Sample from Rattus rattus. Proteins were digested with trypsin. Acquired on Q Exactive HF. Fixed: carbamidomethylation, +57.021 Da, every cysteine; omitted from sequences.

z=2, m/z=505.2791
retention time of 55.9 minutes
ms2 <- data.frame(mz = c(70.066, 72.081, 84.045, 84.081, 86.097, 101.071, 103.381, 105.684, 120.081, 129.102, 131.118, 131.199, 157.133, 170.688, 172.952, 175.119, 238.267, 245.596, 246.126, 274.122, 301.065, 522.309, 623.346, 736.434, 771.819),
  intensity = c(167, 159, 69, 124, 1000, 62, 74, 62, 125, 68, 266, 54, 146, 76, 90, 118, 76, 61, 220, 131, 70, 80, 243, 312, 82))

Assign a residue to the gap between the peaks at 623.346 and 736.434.
The interval measures 113.088 and matches leucine or isoleucine (L/I), residue mass 113.084.

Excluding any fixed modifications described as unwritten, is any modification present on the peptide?
The answer is no.

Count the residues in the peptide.
Residues: 8.

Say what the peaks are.
imm(L/I) = 86.097, imm(F) = 120.081, y1 = 175.119, a2 = 246.126, b2 = 274.122, y4 = 522.309, y5 = 623.346, y6 = 736.434

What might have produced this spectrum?
LCITSFLR
Chance of being right: 98%
Other candidates: none in contention

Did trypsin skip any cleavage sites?
Zero.

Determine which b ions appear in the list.
b2.

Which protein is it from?
Alpha-fetoprotein (Afp, P02773, Rattus norvegicus), residues 512 to 519.

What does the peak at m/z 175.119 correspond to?
The ion y1 accounts for m/z 175.119: the last residue (R), charge 1+.